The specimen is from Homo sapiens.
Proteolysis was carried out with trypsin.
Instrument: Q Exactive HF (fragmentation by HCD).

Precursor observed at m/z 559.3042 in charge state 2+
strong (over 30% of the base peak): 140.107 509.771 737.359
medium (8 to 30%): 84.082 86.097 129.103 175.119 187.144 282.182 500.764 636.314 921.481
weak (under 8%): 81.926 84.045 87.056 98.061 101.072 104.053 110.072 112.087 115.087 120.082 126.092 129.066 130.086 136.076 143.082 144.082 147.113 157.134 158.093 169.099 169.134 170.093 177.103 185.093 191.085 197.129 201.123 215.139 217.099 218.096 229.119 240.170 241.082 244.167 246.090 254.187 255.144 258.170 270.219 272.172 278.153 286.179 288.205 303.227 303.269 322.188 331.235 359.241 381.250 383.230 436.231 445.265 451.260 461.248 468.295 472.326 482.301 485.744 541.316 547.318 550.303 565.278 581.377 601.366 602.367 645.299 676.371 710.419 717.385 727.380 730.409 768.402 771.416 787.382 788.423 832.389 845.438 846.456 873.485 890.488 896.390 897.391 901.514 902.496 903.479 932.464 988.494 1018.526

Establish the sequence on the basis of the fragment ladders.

From precursor m/z 559.3042 and charge 2+, the neutral mass comes to 1116.594 Da.

y ladder, read from the C-terminal end, beginning with water plus a proton (19.018):
y1 175.119: +156.101 = R
y2 322.188: +147.069 = F
y3 436.231: +114.043 = N
y4 565.278: +129.047 = E
y5 636.314: +71.036 = A
y6 737.359: +101.045 = T
y ion 921.481: +184.122 = possibly A + L/I (order not shown)
y ion 1018.526: +97.045 = P
Interval from the last y ion to the full peptide (MH+): 99.08 = V

b ions, from the N-terminus, starting at a proton (1.007):
b2 197.129: +196.122 = possibly P + V (order not shown)
b ion 381.250: +184.121 = possibly A + L/I (order not shown)
b ion 482.301: +101.051 = T

From these steps alone: VP<gap 184.121>TAENFR.

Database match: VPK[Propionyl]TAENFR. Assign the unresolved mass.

184.121 = K[Propionyl] (calculated 184.121)
Calculated mass 1116.593 Da; observed 1116.594 Da.

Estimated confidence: good
Assignments: 84.045 = Imm-E-H2O | 87.056 = Imm-N | 112.087 = Imm-R-NH3 | 120.082 = Imm-F | 158.093 = y1-NH3 | 169.134 = a2 | 175.119 = y1 | 197.129 = b2 | 254.187 = int PK[Propionyl]-CO | 282.182 = int PK[Propionyl] | 286.179 = int K[Propionyl]T | 322.188 = y2 | 381.250 = b3 | 383.230 = int PK[Propionyl]T | 436.231 = y3 | 461.248 = y7(2+) | 482.301 = b4 | 500.764 = y8-H2O(2+) | 509.771 = y8(2+) | 550.303 = prec-H2O(2+) | 565.278 = y4 | 636.314 = y5 | 737.359 = y6 | 903.479 = y7-H2O | 921.481 = y7 | 1018.526 = y8